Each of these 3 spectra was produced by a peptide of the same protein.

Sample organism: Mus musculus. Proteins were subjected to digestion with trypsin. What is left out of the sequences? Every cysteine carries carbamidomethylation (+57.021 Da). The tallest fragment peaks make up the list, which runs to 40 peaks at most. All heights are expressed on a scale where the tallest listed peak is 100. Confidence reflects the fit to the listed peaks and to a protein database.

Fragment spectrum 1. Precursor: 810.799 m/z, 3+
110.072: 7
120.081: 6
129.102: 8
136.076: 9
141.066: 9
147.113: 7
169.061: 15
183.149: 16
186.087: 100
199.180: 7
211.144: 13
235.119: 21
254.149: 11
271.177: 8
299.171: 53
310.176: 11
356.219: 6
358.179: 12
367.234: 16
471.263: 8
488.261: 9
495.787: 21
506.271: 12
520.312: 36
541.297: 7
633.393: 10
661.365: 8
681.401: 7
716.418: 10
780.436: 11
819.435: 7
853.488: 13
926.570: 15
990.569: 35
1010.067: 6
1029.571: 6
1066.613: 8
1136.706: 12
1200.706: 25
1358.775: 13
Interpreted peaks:
186.087	b2
299.171	b3
520.312	y4
990.569	y8
1200.706	y10
495.787	y8 2+
235.119	internal PH
183.149	internal PL-CO
169.061	b2-NH3
926.570	y8-CH4SO
211.144	internal PL
1358.775	y12
853.488	y15 2+
506.271	internal PHLSA
1136.706	y10-CH4SO
358.179	internal PIM(ox)
780.436	y6
310.176	y2
633.393	y5
136.076	imm Y
1066.613	y19 2+
471.263	b9-H2O 2+
271.177	a3
129.102	y1-H2O
147.113	y1
110.072	imm H
541.297	b5
681.401	internal PLPIM(ox)L
356.219	internal LLE
1010.067	y18 2+
Best hit: ANLLEIAPHLSAPLPIM(ox)LPLYK
Assignment confidence: near certain, 99%
Runners-up: nothing close

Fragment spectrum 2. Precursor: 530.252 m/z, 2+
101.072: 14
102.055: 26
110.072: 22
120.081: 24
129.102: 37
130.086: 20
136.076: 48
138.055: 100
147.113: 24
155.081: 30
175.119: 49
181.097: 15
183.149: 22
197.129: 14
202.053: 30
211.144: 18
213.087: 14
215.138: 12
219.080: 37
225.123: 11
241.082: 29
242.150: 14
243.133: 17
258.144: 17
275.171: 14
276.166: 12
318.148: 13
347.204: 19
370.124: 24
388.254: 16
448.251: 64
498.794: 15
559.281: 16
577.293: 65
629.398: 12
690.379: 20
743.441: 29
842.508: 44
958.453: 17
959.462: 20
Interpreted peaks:
577.293	y5
448.251	y4
175.119	y1
241.082	b2
102.055	imm E
370.124	b3
690.379	y6
347.204	y3
559.281	y5-H2O
213.087	a2
101.072	imm Q
276.166	y2
Best hit: (pyro)-QEELETATR
Assignment confidence: near certain, 99%
Runners-up: nothing close
Likely interfering peptide: AM(ox)VNLQIQK (2+), giving y1 147.113, b2 219.080, y2 275.171, b3 318.148, y3 388.254, y5 629.398, y6 743.441, y7 842.508

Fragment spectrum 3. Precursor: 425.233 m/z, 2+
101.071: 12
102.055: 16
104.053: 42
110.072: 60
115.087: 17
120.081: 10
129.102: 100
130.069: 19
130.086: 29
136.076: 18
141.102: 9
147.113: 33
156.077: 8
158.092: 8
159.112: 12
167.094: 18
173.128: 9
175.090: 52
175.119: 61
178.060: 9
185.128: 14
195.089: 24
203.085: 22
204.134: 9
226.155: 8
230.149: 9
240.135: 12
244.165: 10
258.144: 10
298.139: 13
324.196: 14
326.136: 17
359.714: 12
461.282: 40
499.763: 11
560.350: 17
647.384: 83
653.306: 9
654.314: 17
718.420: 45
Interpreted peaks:
647.384	y6
175.119	y1
175.090	a2
718.420	y7
104.053	imm M
461.282	y4
203.085	b2
560.350	y5
324.196	y6 2+
359.714	y7 2+
240.135	internal ASV-H2O
258.144	internal ASV
158.092	y1-NH3
Best hit: MASVTGKR
Assignment confidence: near certain, 99%
Runners-up: nothing close

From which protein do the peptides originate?
Glycerol-3-phosphate dehydrogenase, mitochondrial (Gpd2, Q64521).

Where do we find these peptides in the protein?
ANLLEIAPHLSAPLPIMLPLYK (145-166), MASVTGKR (511-518), QEELETATR (589-597).

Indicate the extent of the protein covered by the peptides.
The covered part amounts to 39 of 727 residues (5%).